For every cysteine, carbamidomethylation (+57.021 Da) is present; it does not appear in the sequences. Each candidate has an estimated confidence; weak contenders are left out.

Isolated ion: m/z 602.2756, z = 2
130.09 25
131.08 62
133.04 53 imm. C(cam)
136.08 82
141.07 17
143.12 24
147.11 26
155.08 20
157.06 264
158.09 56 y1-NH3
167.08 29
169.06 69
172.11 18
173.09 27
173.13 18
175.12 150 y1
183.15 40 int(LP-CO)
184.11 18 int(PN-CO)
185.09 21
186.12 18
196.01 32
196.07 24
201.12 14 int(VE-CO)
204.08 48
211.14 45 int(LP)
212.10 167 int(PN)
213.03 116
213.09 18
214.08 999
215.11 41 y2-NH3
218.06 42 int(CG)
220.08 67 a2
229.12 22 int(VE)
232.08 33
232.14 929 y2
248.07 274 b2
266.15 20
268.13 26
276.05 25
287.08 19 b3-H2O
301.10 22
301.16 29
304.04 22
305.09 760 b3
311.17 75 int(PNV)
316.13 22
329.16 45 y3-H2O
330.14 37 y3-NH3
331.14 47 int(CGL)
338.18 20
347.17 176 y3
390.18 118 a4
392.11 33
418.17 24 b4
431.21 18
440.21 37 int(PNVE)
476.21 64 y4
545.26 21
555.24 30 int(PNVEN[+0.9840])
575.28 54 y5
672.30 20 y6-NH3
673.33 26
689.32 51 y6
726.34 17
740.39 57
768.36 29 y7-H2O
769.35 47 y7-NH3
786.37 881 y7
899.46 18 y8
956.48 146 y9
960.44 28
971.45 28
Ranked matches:
1. SCGLPNVEN[+0.9840]GR 0.99
Formula: C47H78N16O19S
Monoisotopic mass: 1202.5350 Da
Precursor error: +1.4 ppm
Explained intensity: 66%
Bond coverage: 9 of 10
Source protein: Coagulation factor XIII B chain (F13B, A0A9L0S2P1)
Residues: 78-88
Species: Equus caballus
Order not fixed by the main ion series: S1-C2

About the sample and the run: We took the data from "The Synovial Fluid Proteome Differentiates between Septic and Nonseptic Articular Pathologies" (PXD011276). The sample comes from Equus caballus. Conditions of this sample: material: synovial fluid; health: osteoarthritis; extract: ProteoMiner low-abundance protein enrichment, on-bead tryptic digest. Digestion was done with trypsin. Source instrument: Q Exactive.